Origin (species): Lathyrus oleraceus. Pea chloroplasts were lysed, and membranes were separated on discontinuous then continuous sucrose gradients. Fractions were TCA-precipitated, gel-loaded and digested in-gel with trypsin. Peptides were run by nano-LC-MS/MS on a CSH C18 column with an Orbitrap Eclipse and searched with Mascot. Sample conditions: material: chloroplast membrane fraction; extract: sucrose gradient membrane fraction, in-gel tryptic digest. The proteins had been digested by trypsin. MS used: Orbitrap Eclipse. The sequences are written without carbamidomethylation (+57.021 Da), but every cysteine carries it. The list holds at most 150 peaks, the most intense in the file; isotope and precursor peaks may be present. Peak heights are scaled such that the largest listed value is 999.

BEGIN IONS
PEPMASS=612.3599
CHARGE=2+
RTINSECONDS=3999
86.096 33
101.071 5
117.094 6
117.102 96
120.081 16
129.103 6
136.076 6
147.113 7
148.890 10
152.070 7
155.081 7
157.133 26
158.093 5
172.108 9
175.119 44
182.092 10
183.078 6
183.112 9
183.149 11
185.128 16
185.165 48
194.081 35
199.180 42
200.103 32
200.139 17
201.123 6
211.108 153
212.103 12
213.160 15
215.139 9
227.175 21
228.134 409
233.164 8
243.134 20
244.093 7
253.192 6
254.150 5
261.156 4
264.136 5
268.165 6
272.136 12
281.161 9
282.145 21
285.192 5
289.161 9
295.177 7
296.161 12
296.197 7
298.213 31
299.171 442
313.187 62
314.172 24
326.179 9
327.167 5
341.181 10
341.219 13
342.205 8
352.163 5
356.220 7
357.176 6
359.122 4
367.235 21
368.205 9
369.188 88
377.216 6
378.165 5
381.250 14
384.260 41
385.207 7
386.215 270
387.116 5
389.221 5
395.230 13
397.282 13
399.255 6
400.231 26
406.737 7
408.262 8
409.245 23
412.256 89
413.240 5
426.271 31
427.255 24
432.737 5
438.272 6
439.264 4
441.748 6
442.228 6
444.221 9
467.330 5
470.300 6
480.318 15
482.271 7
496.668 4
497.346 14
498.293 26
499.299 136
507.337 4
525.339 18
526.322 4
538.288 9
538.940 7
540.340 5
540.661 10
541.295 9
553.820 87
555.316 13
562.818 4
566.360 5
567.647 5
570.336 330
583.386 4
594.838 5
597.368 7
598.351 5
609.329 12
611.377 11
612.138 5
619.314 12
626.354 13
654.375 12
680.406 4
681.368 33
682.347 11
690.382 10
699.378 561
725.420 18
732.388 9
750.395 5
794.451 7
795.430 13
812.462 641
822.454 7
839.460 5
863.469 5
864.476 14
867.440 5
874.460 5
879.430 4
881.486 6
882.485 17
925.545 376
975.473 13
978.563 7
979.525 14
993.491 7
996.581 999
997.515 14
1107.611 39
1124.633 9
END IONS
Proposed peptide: VQALLEALPNR [secure]
Mods: none; Molecular formula: C54H94N16O16; Calculated monoisotopic mass: 1222.7034 Da; Explained intensity: 85%; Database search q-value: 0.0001; Observed mass: 1222.705 Da; Residues whose order the peaks leave open: none
Assigned peaks:
- 86.096: imm L/I
- 101.071: imm Q
- 157.133: int AL-CO
- 158.093: y_1-NH3
- 172.108: int QA-CO
- 175.119: y_1
- 185.128: int AL
- 199.180: int LL-CO
- 200.103: int QA
- 200.139: a_2
- 211.108: b_2-NH3
- 212.103: int PN
- 215.139: int LE-CO
- 227.175: int LL
- 228.134: b_2
- 243.134: int LE
- 272.136: y_2-NH3
- 281.161: b_3-H2O
- 282.145: b_3-NH3
- 289.161: y_2
- 296.161: int LEA-H2O
- 298.213: int ALL
- 299.171: b_3
- 313.187: int QAL
- 314.172: int LEA
- 356.220: int LLE
- 368.205: y_3-H2O
- 369.188: y_3-NH3
- 384.260: a_4
- 386.215: y_3
- 395.230: b_4-NH3
- 406.737: y_7++
- 412.256: b_4
- 426.271: int QALL
- 427.255: int ALLE
- 482.271: y_4-NH3
- 497.346: a_5
- 499.299: y_4
- 525.339: b_5
- 553.820: y_10-H2O++
- 570.336: y_5
- 681.368: y_6-H2O
- 682.347: y_6-NH3
- 699.378: y_6
- 725.420: b_7
- 794.451: y_7-H2O
- 795.430: y_7-NH3
- 812.462: y_7
- 925.545: y_8
- 978.563: y_9-H2O
- 996.581: y_9
- 1107.611: y_10-NH3
- 1124.633: y_10